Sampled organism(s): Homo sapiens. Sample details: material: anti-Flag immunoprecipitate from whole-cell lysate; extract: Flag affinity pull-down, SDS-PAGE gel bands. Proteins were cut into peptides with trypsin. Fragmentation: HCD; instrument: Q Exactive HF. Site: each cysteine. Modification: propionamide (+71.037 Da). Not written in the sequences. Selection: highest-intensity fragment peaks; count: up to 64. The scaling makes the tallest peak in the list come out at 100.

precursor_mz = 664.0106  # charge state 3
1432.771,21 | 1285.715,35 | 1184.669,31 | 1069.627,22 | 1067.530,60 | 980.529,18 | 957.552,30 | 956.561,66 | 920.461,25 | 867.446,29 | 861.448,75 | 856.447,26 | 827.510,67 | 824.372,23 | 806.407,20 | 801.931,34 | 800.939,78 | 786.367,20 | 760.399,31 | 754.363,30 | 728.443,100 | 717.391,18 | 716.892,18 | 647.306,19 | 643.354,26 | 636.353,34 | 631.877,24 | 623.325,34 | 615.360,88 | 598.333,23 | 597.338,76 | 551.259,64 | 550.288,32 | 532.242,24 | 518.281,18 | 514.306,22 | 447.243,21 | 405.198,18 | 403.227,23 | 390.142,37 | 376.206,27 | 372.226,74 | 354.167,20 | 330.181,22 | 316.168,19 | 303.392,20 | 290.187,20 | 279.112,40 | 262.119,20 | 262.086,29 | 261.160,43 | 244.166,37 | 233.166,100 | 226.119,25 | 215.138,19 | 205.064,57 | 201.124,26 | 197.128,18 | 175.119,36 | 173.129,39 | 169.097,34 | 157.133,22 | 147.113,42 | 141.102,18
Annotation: 147.113 is y1 +K, 244.166 is y2 +P, 514.306 is y4 +NR, 615.360 is y5 +T, 728.443 is y6 +I, 827.510 is y7 +V, 956.561 is y8 +E, 1069.627 is y9 +L, 1184.669 is y10 +D, 1285.715 is y11 +T, 643.354 is y11++, 1432.771 is y12 +F, 716.892 is y12++, 800.939 is y14++ +PA, 205.064 is b2 +M(+15.99)G, 262.086 is b3 +G, 390.142 is b4 +Q, 597.338 is y5-H2O, 598.333 is y5-NH3, 856.447 is y15-NH3++, 316.168 is internal PAF, 532.242 is internal PAFTD, 717.391 is y12++ isotope
Potential peptides:
  M(+15.99)GGQPAFTDLEVITNRPK	secure, 99%
Calculated monoisotopic mass: 1988.9990 Da | Bond coverage: 14 of 17 | From protein: A-kinase anchor protein 9 (AKAP9, Q99996) | Residues: 3743-3760 | Species: Homo sapiens | Measured neutral mass: 1989.010 Da | Order not fixed by the main ion series: M1-G2, P5-A6, N15-R16